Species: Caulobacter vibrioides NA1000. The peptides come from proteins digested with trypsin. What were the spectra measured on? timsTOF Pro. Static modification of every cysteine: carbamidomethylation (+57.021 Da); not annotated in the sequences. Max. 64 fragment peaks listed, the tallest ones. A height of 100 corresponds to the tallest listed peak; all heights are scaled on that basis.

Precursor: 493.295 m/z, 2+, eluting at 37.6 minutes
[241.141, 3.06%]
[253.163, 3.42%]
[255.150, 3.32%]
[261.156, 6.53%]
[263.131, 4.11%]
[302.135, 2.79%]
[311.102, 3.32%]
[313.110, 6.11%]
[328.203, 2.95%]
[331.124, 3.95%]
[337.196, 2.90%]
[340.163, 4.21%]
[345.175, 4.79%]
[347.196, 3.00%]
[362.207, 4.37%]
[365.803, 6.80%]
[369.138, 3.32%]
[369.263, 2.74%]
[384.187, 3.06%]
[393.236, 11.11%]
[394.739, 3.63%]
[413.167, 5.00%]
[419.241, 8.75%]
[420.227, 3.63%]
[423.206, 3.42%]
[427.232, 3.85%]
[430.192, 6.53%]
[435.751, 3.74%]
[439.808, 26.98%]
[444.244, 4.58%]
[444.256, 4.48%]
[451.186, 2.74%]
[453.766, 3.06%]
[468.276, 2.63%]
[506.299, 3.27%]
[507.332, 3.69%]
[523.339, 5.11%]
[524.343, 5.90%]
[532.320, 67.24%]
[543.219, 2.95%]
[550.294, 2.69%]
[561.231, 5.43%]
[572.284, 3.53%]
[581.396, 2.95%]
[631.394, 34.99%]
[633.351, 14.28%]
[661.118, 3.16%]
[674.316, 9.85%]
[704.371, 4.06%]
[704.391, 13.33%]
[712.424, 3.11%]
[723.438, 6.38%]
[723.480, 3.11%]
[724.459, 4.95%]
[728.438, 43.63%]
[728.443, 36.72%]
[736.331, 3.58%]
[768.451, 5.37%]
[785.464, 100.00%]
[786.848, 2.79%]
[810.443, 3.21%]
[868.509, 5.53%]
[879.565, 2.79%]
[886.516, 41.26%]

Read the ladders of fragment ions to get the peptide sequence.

Precursor m/z = 493.295, charge = 2+, neutral mass = 984.575 Da.

y ladder (C-terminus first), start = water + proton (19.018):
y ion 419.241: +400.223 = a gap, left open
y ion 532.320: +113.079 = L/I
y ion 631.394: +99.074 = V
y ion 728.443: +97.049 = P
y ion 785.464: +57.021 = G
y ion 886.516: +101.052 = T
Delta (MH+ - last y): 99.07 = V

From these steps alone: VTGPVL[400.223]. L is written for L/I.

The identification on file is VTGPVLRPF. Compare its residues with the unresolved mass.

Gap 400.223 -> RPF (400.222)
The whole peptide comes to 984.576 Da, against 984.575 measured.

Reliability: 99%
Peaks accounted for: 785.46 y7+, 532.32 y4+, 886.52 y8+, 728.44 y6+, 631.39 y5+, 393.24 y7++, 419.24 y3+, 723.44 b7+, 868.51 y8-H2O+, 768.45 y7-NH3+